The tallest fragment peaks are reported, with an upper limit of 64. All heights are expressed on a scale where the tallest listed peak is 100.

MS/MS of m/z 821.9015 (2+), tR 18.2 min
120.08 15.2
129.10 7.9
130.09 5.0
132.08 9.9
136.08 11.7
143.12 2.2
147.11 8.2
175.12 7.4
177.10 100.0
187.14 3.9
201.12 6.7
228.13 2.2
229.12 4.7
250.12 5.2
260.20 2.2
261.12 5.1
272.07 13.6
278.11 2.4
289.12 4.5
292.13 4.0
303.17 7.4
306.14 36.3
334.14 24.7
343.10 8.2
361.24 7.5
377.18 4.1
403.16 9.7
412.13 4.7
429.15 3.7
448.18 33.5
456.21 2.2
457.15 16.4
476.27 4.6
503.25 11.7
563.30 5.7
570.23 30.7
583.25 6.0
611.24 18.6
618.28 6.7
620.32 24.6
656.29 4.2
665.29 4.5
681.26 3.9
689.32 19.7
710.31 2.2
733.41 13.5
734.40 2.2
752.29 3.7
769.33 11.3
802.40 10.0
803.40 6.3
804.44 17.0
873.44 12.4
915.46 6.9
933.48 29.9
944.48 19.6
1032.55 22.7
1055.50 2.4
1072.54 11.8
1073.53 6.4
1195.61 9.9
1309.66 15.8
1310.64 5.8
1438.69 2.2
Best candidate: [Carbamidomethyl]-FENYVEALGSDTIK
Confidence: 0.75
Other contenders: FE[Carbamidomethyl]NYVEALGSDTIK, probability 0.15
Localization is not certain.
Organism: Dictyostelium discoideum | Observed mass: 1641.788 Da
Peaks accounted for (best match): y1 at 147.11 | y2 at 260.20 | y3 at 361.24 | y4 at 476.27 | y5 at 563.30 | y6 at 620.32 | y7 at 733.41 | y8 at 804.44 | y9 at 933.48 | y10 at 1032.55 | y11 at 1195.61 | y12 at 1309.66 | y13 at 1438.69 | b2 at 334.14 | b3 at 448.18 | b4 at 611.24 | b5 at 710.31 | y1-18 at 129.10 | y1-17 at 130.09 | a1 at 177.10 | a2 at 306.14 | a4 at 583.25 | int VE-28 at 201.12 | int VE at 229.12 | int NY-28 at 250.12 | int NY at 278.11 | imm(F) at 120.08 | imm(Y) at 136.08

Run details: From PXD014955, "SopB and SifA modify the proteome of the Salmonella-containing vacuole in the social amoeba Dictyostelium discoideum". Species in the dataset: Dictyostelium discoideum and Salmonella enterica subsp. enterica serovar Typhimurium str. 14028S. Sample conditions: fraction: gel slice 5. Proteins were cut into peptides with trypsin. MS/MS on Q Exactive, fragmentation by HCD.